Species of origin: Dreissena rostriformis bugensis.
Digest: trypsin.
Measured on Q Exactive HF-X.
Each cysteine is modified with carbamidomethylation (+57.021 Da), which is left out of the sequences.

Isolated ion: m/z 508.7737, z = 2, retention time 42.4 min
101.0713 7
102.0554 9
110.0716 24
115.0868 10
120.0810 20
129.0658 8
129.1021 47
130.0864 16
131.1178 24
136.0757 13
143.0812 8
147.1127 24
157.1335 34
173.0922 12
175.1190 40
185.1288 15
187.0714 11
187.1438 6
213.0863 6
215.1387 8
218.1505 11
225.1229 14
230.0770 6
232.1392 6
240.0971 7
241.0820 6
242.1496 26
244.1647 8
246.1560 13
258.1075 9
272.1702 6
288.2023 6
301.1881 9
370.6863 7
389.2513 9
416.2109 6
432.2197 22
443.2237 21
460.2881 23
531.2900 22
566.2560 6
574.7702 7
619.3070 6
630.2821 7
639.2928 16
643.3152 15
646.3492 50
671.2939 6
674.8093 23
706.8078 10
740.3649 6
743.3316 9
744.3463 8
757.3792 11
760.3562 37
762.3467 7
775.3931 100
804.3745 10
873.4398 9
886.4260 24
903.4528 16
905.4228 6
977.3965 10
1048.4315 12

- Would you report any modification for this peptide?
  None.

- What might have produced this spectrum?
  IQEGEATLR
Probability correct: 99%
Other possibilities: nothing close

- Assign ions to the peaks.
  - y1, 175.1190
- y2, 288.2023
- y3, 389.2513
- y4, 460.2881
- y6, 646.3492
- y7, 775.3931
- y8, 903.4528
- b2, 242.1496
- y7-H2O, 757.3792
- y8-NH3, 886.4260
- y8-H2O 2+, 443.2237
- b2-NH3, 225.1229
- internal GEA-H2O, 240.0971
- internal GEA, 258.1075
- imm(Q), 101.0713
- imm(E), 102.0554

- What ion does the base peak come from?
  The m/z 775.3931 peak is y7, meaning the last 7 residues (EGEATLR), charge 1+.

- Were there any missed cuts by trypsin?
  Missed sites: 0.

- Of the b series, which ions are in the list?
  b2.

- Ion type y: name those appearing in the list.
  y1, y2, y3, y4, y6, y7 and y8.